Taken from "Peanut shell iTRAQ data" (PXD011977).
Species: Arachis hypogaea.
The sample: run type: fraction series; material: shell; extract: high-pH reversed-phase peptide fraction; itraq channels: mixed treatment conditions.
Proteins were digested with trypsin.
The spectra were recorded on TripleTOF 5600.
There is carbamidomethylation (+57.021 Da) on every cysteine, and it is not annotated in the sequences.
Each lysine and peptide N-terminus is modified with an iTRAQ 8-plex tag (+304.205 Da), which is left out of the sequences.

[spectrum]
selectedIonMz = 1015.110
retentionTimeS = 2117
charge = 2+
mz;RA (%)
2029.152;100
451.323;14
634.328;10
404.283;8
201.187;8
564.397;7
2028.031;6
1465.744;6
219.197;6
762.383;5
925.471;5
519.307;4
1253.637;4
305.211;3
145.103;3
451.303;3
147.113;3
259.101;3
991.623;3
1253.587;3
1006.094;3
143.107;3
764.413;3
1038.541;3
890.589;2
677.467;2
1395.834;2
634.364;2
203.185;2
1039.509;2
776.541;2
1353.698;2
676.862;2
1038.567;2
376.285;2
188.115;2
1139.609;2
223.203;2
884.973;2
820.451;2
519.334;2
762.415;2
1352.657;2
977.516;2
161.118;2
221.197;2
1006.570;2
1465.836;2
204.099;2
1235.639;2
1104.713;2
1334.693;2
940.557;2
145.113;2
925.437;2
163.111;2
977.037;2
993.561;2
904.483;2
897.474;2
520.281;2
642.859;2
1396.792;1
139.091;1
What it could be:
1. ITDQYLTNVLLK, probability 90%
Modifications: only the fixed ones | Share of listed intensity explained: 17% | Bond coverage: 9 of 11 | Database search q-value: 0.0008 | Measured neutral mass: 2028.205 Da | Order taken from the database: I1-T2, L11-K12
Ions assigned:
305.211	intact tag
519.334	b2+
564.397	y2+
634.364	b3+
677.467	y3+
762.415	b4+
776.541	y4+
890.589	y5+
925.471	b5+
991.623	y6+
1006.094	precursor-H2O++
1038.567	b6+
1104.713	y7+
1139.609	b7+
1235.639	b8-H2O+
1253.637	b8+
1334.693	b9-H2O+
1395.834	y9+